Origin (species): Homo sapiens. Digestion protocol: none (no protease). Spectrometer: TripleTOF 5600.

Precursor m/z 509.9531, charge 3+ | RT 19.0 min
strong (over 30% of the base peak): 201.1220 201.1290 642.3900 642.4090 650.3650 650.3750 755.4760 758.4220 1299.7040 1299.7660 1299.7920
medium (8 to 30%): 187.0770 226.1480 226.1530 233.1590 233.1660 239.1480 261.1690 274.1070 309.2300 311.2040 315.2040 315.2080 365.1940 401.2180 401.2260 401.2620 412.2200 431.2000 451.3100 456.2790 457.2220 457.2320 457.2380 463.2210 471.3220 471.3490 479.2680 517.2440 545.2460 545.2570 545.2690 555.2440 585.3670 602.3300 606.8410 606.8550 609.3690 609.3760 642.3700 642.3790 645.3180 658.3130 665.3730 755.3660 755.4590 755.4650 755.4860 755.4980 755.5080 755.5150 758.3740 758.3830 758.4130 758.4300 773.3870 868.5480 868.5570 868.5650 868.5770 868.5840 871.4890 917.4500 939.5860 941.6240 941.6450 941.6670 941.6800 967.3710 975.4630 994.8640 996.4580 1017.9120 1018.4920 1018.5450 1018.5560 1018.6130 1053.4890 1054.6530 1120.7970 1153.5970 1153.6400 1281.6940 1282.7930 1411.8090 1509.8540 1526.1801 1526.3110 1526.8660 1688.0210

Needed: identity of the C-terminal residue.
Lysine (K)

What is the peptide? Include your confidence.
DLSSADAILGNPKVK
Confidence in the match: very high

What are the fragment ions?
m/z 201.1220: a2
m/z 471.3220: y4
m/z 585.3670: y5
m/z 606.8550: y12++
m/z 642.3900: y6
m/z 650.3650: y13++
m/z 755.3660: b8-H2O
m/z 755.4760: y7
m/z 868.5650: y8
m/z 939.5860: y9
m/z 1281.6940: y13-H2O
m/z 1299.7040: y13